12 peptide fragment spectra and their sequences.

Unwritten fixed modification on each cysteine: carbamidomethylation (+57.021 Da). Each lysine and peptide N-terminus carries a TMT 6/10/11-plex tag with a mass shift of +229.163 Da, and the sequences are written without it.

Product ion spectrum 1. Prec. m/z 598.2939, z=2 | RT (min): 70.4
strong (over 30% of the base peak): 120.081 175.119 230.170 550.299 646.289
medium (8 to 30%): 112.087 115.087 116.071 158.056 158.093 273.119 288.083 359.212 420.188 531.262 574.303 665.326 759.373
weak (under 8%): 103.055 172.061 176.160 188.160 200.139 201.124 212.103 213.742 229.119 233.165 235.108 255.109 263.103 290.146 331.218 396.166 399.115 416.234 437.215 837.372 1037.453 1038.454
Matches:
#1 EGDDLFDR (confidence 99%)
Precursor mass error: +1.1 ppm; Share of listed intensity explained: 83%; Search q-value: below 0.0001
What each peak is: 175.119 -> y(1); 290.146 -> y(2); 437.215 -> y(3); 550.299 -> y(4); 665.326 -> y(5); 837.372 -> y(7); 359.212 -> b(1); 416.234 -> b(2); 531.262 -> b(3); 646.289 -> b(4); 759.373 -> b(5); 158.093 -> y(1)-NH3; 273.119 -> y(2)-NH3; 420.188 -> y(3)-NH3; 331.218 -> a(1); 201.124 -> int(DL-CO); 229.119 -> int(DL); 235.108 -> int(FD-CO); 263.103 -> int(FD); 288.083 -> int(GDD); 112.087 -> imm(R-NH3); 120.081 -> imm(F); 230.170 -> cleaved tag

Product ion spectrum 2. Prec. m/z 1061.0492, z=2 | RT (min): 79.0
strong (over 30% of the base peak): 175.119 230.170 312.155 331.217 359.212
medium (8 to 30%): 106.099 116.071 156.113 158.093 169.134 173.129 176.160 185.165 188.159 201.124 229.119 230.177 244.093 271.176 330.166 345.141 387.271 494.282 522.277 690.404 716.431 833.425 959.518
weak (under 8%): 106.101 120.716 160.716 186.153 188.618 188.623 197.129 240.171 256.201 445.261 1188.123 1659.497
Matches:
#1 EYPVDLTDQDTVEVLR (confidence 90%)
Precursor mass error: -0.1 ppm; Share of listed intensity explained: 78%; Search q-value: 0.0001; Taxon: Drosophila melanogaster
What each peak is: 175.119 -> y(1); 387.271 -> y(3); 716.431 -> y(6); 959.518 -> y(8); 359.212 -> b(1); 522.277 -> b(2); 833.425 -> b(5); 158.093 -> y(1)-NH3; 271.176 -> y(2)-NH3; 331.217 -> a(1); 494.282 -> a(2); 169.134 -> int(PV-CO); 173.129 -> int(TV-CO); 197.129 -> int(PV); 201.124 -> int(TV); 229.119 -> int(DL); 244.093 -> int(DQ); 312.155 -> int(PVD); 330.166 -> int(DLT); 345.141 -> int(TDQ); 230.170 -> cleaved tag

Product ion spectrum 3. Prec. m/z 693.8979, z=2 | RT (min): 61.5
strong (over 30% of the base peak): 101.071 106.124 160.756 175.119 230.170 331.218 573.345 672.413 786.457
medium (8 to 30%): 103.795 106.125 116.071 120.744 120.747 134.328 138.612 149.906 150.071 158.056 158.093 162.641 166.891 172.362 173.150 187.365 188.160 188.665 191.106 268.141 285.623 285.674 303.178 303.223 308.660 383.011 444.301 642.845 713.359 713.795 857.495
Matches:
#1 TIEVNAQVQR (confidence 99%)
Precursor mass error: -1.2 ppm; Share of listed intensity explained: 49%; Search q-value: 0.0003; Taxon: Drosophila melanogaster
What each peak is: 175.119 -> y(1); 303.178 -> y(2); 331.218 -> b(1); 444.301 -> b(2); 573.345 -> b(3); 672.413 -> b(4); 786.457 -> b(5); 857.495 -> b(6); 158.093 -> y(1)-NH3; 303.223 -> a(1); 101.071 -> imm(Q); 230.170 -> cleaved tag

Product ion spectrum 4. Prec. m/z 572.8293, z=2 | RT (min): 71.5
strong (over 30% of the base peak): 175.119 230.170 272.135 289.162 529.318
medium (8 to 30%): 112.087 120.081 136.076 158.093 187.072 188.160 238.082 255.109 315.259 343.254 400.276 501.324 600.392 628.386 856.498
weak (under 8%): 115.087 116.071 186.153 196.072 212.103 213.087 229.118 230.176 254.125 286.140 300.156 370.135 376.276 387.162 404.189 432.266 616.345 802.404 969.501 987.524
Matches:
#1 IGEVLDNR (confidence 99%)
Precursor mass error: -0.9 ppm; Share of listed intensity explained: 77%; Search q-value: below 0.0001; Taxon: Drosophila melanogaster
What each peak is: 175.119 -> y(1); 289.162 -> y(2); 404.189 -> y(3); 616.345 -> y(5); 802.404 -> y(7); 343.254 -> b(1); 400.276 -> b(2); 529.318 -> b(3); 628.386 -> b(4); 856.498 -> b(6); 158.093 -> y(1)-NH3; 272.135 -> y(2)-NH3; 387.162 -> y(3)-NH3; 315.259 -> a(1); 501.324 -> a(3); 600.392 -> a(4); 187.072 -> int(GE); 229.118 -> int(EV); 286.140 -> int(GEV); 112.087 -> imm(R-NH3); 230.170 -> cleaved tag

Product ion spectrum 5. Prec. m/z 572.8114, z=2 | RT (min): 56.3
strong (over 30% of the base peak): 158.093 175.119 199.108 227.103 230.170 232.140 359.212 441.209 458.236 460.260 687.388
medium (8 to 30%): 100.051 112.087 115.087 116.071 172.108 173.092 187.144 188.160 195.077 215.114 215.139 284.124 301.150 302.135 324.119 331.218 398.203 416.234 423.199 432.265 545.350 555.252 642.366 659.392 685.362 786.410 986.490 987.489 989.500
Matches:
#1 ETLNPEGR (confidence 99%)
Precursor mass error: -0.4 ppm; Share of listed intensity explained: 78%; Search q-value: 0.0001; Taxon: Drosophila melanogaster
What each peak is: 175.119 -> y(1); 232.140 -> y(2); 458.236 -> y(4); 685.362 -> y(6); 786.410 -> y(7); 359.212 -> b(1); 460.260 -> b(2); 687.388 -> b(4); 158.093 -> y(1)-NH3; 215.114 -> y(2)-NH3; 441.209 -> y(4)-NH3; 555.252 -> y(5)-NH3; 331.218 -> a(1); 432.265 -> a(2); 545.350 -> a(3); 659.392 -> a(4); 187.144 -> int(TL-CO); 199.108 -> int(PE-CO); 215.139 -> int(TL); 227.103 -> int(PE); 284.124 -> int(PEG); 112.087 -> imm(R-NH3); 230.170 -> cleaved tag

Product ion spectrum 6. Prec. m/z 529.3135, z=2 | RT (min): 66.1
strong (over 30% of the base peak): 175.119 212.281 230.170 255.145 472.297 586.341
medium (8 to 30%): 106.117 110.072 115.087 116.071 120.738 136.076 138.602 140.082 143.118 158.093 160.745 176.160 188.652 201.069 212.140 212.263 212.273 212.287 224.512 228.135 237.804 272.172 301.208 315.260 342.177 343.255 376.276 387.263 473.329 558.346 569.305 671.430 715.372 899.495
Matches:
#1 LENLSPR (confidence 95%)
Precursor mass error: -0.6 ppm; Share of listed intensity explained: 52%; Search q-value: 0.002
What each peak is: 175.119 -> y(1); 272.172 -> y(2); 715.372 -> y(6); 343.255 -> b(1); 472.297 -> b(2); 586.341 -> b(3); 158.093 -> y(1)-NH3; 255.145 -> y(2)-NH3; 342.177 -> y(3)-NH3; 228.135 -> y(4)-NH3 2+; 315.260 -> a(1); 558.346 -> a(3); 230.170 -> cleaved tag

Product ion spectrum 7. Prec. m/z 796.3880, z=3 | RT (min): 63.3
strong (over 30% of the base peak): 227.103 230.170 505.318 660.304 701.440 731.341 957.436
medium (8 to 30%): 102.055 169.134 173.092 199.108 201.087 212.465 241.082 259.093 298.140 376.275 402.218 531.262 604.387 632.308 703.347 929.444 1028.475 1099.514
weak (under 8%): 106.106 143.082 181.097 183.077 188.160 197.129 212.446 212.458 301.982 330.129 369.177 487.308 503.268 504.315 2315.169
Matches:
#1 GDEEAPEAAEEEAEPVEK (confidence 99%)
Precursor mass error: -0.3 ppm; Share of listed intensity explained: 93%; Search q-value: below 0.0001
What each peak is: 376.275 -> y(1); 505.318 -> y(2); 604.387 -> y(3); 701.440 -> y(4); 402.218 -> b(2); 531.262 -> b(3); 660.304 -> b(4); 731.341 -> b(5); 957.436 -> b(7); 1028.475 -> b(8); 1099.514 -> b(9); 487.308 -> y(2)-H2O; 503.268 -> a(3); 632.308 -> a(4); 703.347 -> a(5); 929.444 -> a(7); 143.082 -> int(AA); 169.134 -> int(PV-CO); 173.092 -> int(EA-CO); 183.077 -> int(EA-H2O); 197.129 -> int(PV); 199.108 -> int(PE-CO); 201.087 -> int(EA); 227.103 -> int(PE); 241.082 -> int(EE-H2O); 259.093 -> int(EE); 298.140 -> int(EAP); 330.129 -> int(EEA); 369.177 -> int(APEA); 102.055 -> imm(E); 230.170 -> cleaved tag

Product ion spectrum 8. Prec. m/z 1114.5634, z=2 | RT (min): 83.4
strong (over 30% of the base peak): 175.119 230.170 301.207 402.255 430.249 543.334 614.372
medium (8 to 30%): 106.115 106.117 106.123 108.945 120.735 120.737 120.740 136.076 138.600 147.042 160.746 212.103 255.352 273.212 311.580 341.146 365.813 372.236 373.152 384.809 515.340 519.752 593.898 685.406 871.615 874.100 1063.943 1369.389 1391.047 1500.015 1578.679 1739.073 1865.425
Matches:
#1 AEIAALSGPNEFNEFYAR (confidence 90%)
Precursor mass error: +0.5 ppm; Share of listed intensity explained: 53%; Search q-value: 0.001; Taxon: Drosophila melanogaster
What each peak is: 175.119 -> y(1); 301.207 -> b(1); 430.249 -> b(2); 543.334 -> b(3); 614.372 -> b(4); 685.406 -> b(5); 273.212 -> a(1); 402.255 -> a(2); 515.340 -> a(3); 341.146 -> int(PNE); 136.076 -> imm(Y); 230.170 -> cleaved tag

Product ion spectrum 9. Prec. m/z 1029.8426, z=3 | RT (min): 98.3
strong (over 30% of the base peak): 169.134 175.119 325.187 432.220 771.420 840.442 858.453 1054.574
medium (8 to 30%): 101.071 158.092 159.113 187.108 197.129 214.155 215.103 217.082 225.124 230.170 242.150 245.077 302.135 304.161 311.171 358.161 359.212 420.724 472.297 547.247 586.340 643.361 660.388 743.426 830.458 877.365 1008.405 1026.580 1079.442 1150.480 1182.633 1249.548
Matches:
#1 ELNGQSPVQLSVDEIVAAMNSEDQER (confidence 99%)
Precursor mass error: +1.0 ppm; Share of listed intensity explained: 95%; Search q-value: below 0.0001; Taxon: Drosophila melanogaster
What each peak is: 175.119 -> y(1); 304.161 -> y(2); 432.220 -> y(3); 547.247 -> y(4); 877.365 -> y(7); 1008.405 -> y(8); 1079.442 -> y(9); 1150.480 -> y(10); 1249.548 -> y(11); 359.212 -> b(1); 472.297 -> b(2); 586.340 -> b(3); 643.361 -> b(4); 771.420 -> b(5); 858.453 -> b(6); 1054.574 -> b(8); 1182.633 -> b(9); 158.092 -> y(1)-NH3; 840.442 -> b(6)-H2O; 743.426 -> a(5); 830.458 -> a(6); 1026.580 -> a(8); 159.113 -> int(SV-CO); 169.134 -> int(PV-CO); 187.108 -> int(SV); 197.129 -> int(PV); 214.155 -> int(QL-CO); 215.103 -> int(VD); 217.082 -> int(SE); 242.150 -> int(QL); 245.077 -> int(DE); 302.135 -> int(SVD); 325.187 -> int(PVQ); 358.161 -> int(DEI); 101.071 -> imm(Q); 230.170 -> cleaved tag

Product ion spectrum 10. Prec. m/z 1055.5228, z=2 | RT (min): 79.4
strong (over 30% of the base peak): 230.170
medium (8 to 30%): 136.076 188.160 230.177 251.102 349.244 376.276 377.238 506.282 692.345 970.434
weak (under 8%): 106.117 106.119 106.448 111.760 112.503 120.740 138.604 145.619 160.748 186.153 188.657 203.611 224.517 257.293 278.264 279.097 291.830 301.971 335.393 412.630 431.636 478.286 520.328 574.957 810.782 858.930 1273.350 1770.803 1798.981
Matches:
#1 FEADYDYITNEGSK (confidence 90%)
Precursor mass error: +0.1 ppm; Share of listed intensity explained: 54%; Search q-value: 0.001
What each peak is: 376.276 -> y(1); 520.328 -> y(3); 377.238 -> b(1); 506.282 -> b(2); 692.345 -> b(4); 970.434 -> b(6); 349.244 -> a(1); 478.286 -> a(2); 136.076 -> imm(Y); 230.170 -> cleaved tag

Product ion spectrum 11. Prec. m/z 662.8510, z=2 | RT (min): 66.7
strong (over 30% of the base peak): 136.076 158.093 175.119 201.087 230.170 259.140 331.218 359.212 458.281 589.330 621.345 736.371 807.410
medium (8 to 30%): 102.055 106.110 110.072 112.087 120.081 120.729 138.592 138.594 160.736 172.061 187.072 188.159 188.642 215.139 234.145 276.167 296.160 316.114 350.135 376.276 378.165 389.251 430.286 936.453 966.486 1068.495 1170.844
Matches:
#1 EVYDAELTR (confidence 99%)
Precursor mass error: +0.1 ppm; Share of listed intensity explained: 80%; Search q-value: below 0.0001
What each peak is: 175.119 -> y(1); 276.167 -> y(2); 389.251 -> y(3); 589.330 -> y(5); 966.486 -> y(8); 359.212 -> b(1); 458.281 -> b(2); 621.345 -> b(3); 736.371 -> b(4); 807.410 -> b(5); 936.453 -> b(6); 158.093 -> y(1)-NH3; 259.140 -> y(2)-NH3; 331.218 -> a(1); 430.286 -> a(2); 187.072 -> int(DA); 201.087 -> int(AE); 215.139 -> int(LT); 316.114 -> int(DAE); 350.135 -> int(YDA); 378.165 -> int(VYD); 102.055 -> imm(E); 112.087 -> imm(R-NH3); 136.076 -> imm(Y); 230.170 -> cleaved tag

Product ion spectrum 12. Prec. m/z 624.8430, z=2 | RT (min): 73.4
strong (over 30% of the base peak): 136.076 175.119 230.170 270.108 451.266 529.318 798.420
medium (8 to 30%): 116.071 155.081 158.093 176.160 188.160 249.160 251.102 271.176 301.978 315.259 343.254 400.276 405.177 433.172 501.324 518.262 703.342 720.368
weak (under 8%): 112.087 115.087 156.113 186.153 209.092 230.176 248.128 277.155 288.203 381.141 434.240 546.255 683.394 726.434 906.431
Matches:
#1 LGEPGDYLR (confidence 99%)
Precursor mass error: +0.1 ppm; Share of listed intensity explained: 84%; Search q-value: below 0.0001; Taxon: Drosophila melanogaster
What each peak is: 175.119 -> y(1); 288.203 -> y(2); 451.266 -> y(3); 720.368 -> y(6); 906.431 -> y(8); 343.254 -> b(1); 400.276 -> b(2); 529.318 -> b(3); 683.394 -> b(5); 798.420 -> b(6); 158.093 -> y(1)-NH3; 271.176 -> y(2)-NH3; 434.240 -> y(3)-NH3; 703.342 -> y(6)-NH3; 315.259 -> a(1); 501.324 -> a(3); 155.081 -> int(PG); 249.160 -> int(YL-CO); 270.108 -> int(PGD); 277.155 -> int(YL); 433.172 -> int(PGDY); 546.255 -> int(PGDYL); 112.087 -> imm(R-NH3); 136.076 -> imm(Y); 230.170 -> cleaved tag

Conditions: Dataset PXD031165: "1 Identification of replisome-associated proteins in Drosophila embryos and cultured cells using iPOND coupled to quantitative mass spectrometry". The sample was sourced from Drosophila melanogaster. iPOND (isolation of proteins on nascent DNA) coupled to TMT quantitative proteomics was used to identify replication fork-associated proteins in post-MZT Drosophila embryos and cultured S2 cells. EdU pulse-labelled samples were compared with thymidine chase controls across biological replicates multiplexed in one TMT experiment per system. Sample details: material: whole embryos; time: 3-5 h after egg laying (post-MZT); extract: iPOND streptavidin pull-down of EdU-labelled nascent chromatin; multiplexed conditions: EdU pulse and thymidine chase replicates. Protease for the digest: trypsin. Precursor fragmentation: HCD.